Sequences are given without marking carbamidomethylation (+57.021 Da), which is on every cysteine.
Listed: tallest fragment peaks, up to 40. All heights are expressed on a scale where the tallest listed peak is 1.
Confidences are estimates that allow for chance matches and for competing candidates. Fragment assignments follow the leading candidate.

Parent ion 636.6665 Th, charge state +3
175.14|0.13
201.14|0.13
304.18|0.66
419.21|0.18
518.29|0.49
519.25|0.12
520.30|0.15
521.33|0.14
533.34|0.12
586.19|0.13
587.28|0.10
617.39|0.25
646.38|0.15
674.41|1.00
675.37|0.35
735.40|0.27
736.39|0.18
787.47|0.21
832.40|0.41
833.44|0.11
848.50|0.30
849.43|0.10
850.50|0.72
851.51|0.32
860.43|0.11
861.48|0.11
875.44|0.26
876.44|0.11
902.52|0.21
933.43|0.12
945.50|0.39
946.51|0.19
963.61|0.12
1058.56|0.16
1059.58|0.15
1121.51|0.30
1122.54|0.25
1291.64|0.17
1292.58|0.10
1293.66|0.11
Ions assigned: 850.50 (y8), 832.40 (b7), 945.50 (b8), 851.51 (y8 isotope), 946.51 (b8 isotope), 1058.56 (b9), 646.38 (y6), 175.14 (y3++), 586.19 (b5-NH3), 533.34 (y5), 963.61 (y9), 833.44 (b7 isotope)
Top candidate: DMLKDDNLIGFLAIDSK
Probability: 90%
Modifications: none; Molecular formula: C84H138N20O28S; Calculated monoisotopic mass: 1906.9710 Da; Neutral mass: 1906.978 Da

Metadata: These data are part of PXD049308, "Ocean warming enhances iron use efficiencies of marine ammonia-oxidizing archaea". This sample is of Nitrosopumilus maritimus SCM1 origin. Recorded for this sample: strain: SCM1; material: whole cells; medium: trace metal clean medium with 1 mM ammonia. Enzymatic digestion was performed using trypsin. The experiment used Orbitrap Fusion as its mass spectrometer. Low-resolution MS/MS; allow 0.5 m/z on fragment masses.